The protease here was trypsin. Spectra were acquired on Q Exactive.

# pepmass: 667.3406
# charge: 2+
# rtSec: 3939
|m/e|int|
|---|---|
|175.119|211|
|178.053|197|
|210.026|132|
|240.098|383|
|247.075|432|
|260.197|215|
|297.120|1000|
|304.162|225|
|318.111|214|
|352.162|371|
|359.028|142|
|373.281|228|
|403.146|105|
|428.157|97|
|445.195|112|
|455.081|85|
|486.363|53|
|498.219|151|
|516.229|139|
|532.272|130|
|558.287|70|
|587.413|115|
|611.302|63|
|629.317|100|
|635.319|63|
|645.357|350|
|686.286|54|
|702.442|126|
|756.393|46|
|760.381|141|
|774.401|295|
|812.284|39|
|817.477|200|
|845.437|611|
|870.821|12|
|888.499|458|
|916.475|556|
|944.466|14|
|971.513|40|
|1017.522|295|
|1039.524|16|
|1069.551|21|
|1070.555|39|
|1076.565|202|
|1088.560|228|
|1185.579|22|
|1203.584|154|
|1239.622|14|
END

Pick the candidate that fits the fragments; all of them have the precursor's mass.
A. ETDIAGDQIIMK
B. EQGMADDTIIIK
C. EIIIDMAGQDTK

B; EQGMADDTIIIK. Count of matched b and y ions: 0 for A, 8 for B and 0 for C.

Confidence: good, 90%
Labelled peaks:
| m/z | ion |
|---|---|
| 297.120 | b3-H2O |
| 888.499 | y8 |
| 240.098 | b2-H2O |
| 373.281 | y3 |
| 260.197 | y2 |
| 1076.565 | y10 |
| 817.477 | y7 |
| 702.442 | y6 |
| 587.413 | y5 |
| 445.195 | int. DDTI |
| 403.146 | int. ADDT |
| 428.157 | b4-H2O |
| 486.363 | y4 |
Another precursor seems to contribute: MDATAAELVEER/2 at m/z 667.82, with y1 175.119, b2 247.075, y2 304.162, b3 318.111, y4 532.272, y5 645.357, y6 774.401, y7 845.437, y8 916.475, y9 1017.522, y10 1088.560, y11 1203.584